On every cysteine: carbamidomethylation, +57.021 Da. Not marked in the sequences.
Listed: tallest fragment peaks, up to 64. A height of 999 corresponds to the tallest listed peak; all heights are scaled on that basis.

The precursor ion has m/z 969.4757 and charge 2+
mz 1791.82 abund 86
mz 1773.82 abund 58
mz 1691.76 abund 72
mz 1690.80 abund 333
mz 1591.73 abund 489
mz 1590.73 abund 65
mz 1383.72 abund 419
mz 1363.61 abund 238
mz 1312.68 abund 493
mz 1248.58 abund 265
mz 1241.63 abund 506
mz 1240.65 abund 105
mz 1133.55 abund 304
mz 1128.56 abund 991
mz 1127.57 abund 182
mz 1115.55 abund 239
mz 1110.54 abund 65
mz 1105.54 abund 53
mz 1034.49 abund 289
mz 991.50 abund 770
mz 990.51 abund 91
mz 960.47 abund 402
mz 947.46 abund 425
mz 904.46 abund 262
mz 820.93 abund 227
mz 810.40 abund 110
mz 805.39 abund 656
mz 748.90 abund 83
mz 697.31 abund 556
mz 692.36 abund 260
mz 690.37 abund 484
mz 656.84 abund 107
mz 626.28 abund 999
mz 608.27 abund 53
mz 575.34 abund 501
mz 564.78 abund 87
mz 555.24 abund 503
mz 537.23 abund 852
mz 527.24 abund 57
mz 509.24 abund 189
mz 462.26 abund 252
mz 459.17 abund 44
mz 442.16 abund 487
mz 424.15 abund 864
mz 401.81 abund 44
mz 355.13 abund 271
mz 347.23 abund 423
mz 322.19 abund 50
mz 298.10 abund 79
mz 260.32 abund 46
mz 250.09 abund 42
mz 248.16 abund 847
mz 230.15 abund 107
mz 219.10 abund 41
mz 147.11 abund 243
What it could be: no peptide assigned
Measured neutral mass: 1936.937 Da

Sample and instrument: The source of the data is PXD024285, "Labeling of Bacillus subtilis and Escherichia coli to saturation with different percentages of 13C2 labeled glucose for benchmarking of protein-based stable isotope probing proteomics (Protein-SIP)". The study covers Escherichia coli and Bacillus subtilis subsp. subtilis 6051-HGW. The proteins underwent trypsin digestion. The instrument was Q Exactive Plus, and the fragmentation method was HCD.